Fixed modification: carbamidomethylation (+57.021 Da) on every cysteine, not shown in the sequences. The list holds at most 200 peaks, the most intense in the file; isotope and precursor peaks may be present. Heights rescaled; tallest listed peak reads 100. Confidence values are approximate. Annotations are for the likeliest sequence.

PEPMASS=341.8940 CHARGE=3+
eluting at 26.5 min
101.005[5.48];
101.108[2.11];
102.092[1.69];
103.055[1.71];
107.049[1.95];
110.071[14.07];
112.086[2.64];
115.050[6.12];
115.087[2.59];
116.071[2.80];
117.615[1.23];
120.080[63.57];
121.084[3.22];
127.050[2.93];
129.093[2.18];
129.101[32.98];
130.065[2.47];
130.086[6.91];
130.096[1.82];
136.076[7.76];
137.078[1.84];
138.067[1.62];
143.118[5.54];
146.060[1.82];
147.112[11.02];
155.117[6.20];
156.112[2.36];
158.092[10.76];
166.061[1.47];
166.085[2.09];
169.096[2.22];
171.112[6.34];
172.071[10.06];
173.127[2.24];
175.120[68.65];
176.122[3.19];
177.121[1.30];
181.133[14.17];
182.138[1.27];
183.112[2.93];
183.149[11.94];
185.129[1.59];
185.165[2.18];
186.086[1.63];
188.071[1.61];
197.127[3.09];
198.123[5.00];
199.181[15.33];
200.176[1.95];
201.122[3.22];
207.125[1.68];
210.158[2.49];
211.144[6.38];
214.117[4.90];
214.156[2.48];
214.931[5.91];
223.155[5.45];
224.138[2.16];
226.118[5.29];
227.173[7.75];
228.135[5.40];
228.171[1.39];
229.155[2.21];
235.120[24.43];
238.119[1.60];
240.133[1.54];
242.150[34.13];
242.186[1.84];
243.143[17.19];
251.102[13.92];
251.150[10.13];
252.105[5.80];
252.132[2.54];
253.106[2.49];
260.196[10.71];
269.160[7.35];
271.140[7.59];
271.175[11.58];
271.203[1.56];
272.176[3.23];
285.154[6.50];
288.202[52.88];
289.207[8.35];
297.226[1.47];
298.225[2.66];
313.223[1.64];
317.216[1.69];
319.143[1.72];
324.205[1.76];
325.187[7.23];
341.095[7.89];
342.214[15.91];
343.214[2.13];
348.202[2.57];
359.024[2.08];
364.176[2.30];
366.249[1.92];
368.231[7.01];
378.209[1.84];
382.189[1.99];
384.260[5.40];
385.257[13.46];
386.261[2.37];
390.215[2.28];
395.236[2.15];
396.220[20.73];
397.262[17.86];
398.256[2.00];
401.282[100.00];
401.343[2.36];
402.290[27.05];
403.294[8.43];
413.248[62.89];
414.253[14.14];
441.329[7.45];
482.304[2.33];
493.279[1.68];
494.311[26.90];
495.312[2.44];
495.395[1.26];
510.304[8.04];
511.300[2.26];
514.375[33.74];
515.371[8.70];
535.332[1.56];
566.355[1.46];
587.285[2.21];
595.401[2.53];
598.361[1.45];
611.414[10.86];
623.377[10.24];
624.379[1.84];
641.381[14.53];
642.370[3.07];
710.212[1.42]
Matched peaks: 175.120 y1 +R | 288.202 y2 +L | 401.282 y3 +L | 514.375 y4 +L | 611.414 y5 +P | 228.171 b2 +KV | 413.248 b4 +NA | 207.125 b4 2+ | 510.304 b5 +P | 623.377 b6 +L | 158.092 y1-NH3 | 271.175 y2-NH3 | 384.260 y3-NH3 | 210.158 b2-H2O | 211.144 b2-NH3 | 324.205 b3-H2O | 325.187 b3-NH3 | 395.236 b4-H2O | 396.220 b4-NH3 | 198.123 b4-H2O 2+ | 493.279 b5-NH3 | 101.108 a1 | 200.176 a2 | 482.304 a5 | 169.096 int AP | 186.086 int NA | 199.181 int LL-CO | 214.117 int VN | 227.173 int LL | 285.154 int VNA | 112.086 immonium R-NH3 | 176.122 y1 13C | 272.176 y2-NH3 13C | 289.207 y2 13C | 414.253 b4 13C | 624.379 b6 13C
Top candidate: KVNAPLLLR (prob. 0.99)
Modifications: none
Calculated monoisotopic mass: 1022.6600 Da
Precursor mass error: +0.1 ppm
Intensity explained: 44%
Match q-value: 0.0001
Neutral mass: 1022.660 Da
Stretches of unproven order: K1-V2, N3-A4

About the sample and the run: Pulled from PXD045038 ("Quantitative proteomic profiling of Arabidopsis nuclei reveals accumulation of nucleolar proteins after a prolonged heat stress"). Species of origin: Arabidopsis thaliana. Recorded for this sample: strain: Col-0; material: seedling nuclei; time: 15-day-old seedlings; medium: MS medium with 1% sucrose; extract: nuclear protein extract. Proteins were digested with trypsin. Instrument = Q Exactive Plus.